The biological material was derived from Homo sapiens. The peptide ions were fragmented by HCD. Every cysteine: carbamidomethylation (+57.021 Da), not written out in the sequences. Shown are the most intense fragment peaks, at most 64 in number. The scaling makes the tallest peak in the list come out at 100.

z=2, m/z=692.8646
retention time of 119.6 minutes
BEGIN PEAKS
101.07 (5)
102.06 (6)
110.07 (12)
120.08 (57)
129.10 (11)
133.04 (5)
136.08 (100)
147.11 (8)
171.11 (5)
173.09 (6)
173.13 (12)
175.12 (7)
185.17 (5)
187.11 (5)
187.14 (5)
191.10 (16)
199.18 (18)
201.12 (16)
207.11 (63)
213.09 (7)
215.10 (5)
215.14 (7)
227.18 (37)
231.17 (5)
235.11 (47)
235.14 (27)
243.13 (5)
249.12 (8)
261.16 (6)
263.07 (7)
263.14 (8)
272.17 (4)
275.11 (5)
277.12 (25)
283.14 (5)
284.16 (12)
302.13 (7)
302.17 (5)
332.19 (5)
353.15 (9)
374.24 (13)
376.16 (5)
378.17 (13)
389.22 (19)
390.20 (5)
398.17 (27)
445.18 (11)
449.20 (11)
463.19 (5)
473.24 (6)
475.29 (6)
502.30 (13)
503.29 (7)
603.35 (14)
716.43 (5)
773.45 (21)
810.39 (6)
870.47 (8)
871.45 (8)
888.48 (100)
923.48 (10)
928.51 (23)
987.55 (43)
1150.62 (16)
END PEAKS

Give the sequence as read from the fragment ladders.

Precursor record: m/z 692.8646 | charge 2+ | neutral mass 1383.715 Da.

Beginning at water plus a proton (19.018), read the y ions from the C-terminus:
y1 147.11: +128.09 = K
y3 332.19: +185.08 = perhaps A + N, or G + Q (order unknown)
y4 389.22: +57.03 = G
y5 502.30: +113.08 = L/I
y6 603.35: +101.05 = T
y7 716.43: +113.08 = L/I
y8 773.45: +57.02 = G
y9 888.48: +115.03 = tentatively D
y10 987.55: +99.07 = V
y11 1150.62: +163.07 = Y
Step from the last y ion to MH+: 234.10 = perhaps A + Y, or F + S, or H + P (order unknown)

Beginning at a proton (1.007), read the b ions from the N-terminus:
b2 235.11: +234.10 = perhaps A + Y, or F + S, or H + P (order unknown)
b3 398.17: +163.06 = Y

These singly charged ions give only part of the sequence: <234.10>YV<115.03>GLTLG<185.08>K. Read L as L or I.

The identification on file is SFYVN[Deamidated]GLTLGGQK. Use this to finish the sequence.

- SF: calculated 234.100, observed 234.10
- N[Deamidated]: calculated 115.027, observed 115.03
- GQ: calculated 185.080, observed 185.08
Its calculated mass is 1383.703 Da, and the precursor gives 1383.715.

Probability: 99%
Annotation:
- 147.11: y1
- 332.19: y3
- 389.22: y4
- 502.30: y5
- 603.35: y6
- 716.43: y7
- 773.45: y8
- 888.48: y9
- 987.55: y10
- 1150.62: y11
- 235.11: b2
- 398.17: b3
- 129.10: y1-H2O
- 870.47: y9-H2O
- 871.45: y9-NH3
- 207.11: a2
- 171.11: int(GL)
- 187.11: int(VN[Deamidated]-CO)
- 187.14: int(LT-CO)
- 215.10: int(VN[Deamidated])
- 215.14: int(LT)
- 235.14: int(YV-CO)
- 263.14: int(YV)
- 378.17: int(YVN[Deamidated])
- 101.07: imm. Q
- 120.08: imm. F
- 136.08: imm. Y